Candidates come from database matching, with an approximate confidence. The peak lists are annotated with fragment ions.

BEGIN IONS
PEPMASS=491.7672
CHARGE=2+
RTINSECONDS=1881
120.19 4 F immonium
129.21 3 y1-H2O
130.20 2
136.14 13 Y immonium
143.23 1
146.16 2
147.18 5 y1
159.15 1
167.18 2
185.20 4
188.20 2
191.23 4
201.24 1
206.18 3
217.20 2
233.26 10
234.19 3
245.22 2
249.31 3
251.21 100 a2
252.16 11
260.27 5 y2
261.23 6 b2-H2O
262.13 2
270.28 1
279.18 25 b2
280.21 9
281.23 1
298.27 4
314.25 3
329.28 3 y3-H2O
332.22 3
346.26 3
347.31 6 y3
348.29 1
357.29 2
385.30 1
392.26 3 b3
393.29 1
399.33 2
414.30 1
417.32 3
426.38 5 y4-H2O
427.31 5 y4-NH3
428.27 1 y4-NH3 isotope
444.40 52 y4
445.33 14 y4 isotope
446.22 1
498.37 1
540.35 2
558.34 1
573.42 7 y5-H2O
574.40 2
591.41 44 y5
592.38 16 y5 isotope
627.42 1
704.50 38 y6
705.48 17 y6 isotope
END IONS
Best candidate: DYIFPSIK (99%)
PTMs: none | Stretches of unproven order: D1-Y2

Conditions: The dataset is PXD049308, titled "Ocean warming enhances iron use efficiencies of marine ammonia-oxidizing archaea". The sample derives from Nitrosopumilus maritimus SCM1. Experimental condition: strain: SCM1; material: whole cells; medium: trace metal clean medium with 1 mM ammonia. The proteins underwent trypsin digestion. The data come from Orbitrap Fusion. Fragment tolerance: 0.5 m/z.